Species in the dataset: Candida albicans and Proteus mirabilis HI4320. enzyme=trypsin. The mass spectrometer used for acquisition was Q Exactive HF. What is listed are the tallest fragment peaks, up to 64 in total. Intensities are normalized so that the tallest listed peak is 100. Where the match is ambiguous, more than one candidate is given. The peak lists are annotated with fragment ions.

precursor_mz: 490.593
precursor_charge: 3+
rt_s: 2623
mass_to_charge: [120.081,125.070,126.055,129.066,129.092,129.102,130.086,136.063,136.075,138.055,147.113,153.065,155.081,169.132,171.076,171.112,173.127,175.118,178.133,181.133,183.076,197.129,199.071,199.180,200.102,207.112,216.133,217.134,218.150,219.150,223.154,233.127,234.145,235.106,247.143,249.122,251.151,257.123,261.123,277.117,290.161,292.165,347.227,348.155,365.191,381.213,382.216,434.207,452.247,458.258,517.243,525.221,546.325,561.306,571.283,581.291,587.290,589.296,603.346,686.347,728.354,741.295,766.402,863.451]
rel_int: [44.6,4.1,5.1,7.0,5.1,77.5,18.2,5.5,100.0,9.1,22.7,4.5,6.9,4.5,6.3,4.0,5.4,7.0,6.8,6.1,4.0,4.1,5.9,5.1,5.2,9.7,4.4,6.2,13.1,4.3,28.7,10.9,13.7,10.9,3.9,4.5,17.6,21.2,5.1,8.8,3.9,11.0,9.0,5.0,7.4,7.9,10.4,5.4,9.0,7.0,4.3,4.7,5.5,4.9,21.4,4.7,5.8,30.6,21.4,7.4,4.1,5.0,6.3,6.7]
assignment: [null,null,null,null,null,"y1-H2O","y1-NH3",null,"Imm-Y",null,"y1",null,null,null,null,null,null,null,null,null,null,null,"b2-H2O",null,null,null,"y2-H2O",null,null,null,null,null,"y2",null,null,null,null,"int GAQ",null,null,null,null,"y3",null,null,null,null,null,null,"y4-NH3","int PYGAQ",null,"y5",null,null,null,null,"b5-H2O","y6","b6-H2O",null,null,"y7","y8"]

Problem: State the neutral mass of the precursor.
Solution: Take the m/z, subtract 1.00728, multiply what remains by 3, and you get 1468.757 Da.

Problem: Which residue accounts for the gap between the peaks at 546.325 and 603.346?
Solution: Spacing 57.021 -> glycine (G), residue mass 57.021.

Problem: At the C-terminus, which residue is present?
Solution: Lysine (K)

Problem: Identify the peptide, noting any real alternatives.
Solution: ESYKVPYGAQLSK
Probability: 99%
Looks chimeric with: HIGGC(cam)TDFEAYAK [z=3] - y2 (218.15), b2 (251.15), b4 (365.19), y3 (381.21), y4 (452.25), b5 (525.22), y5 (581.29), b7 (741.30)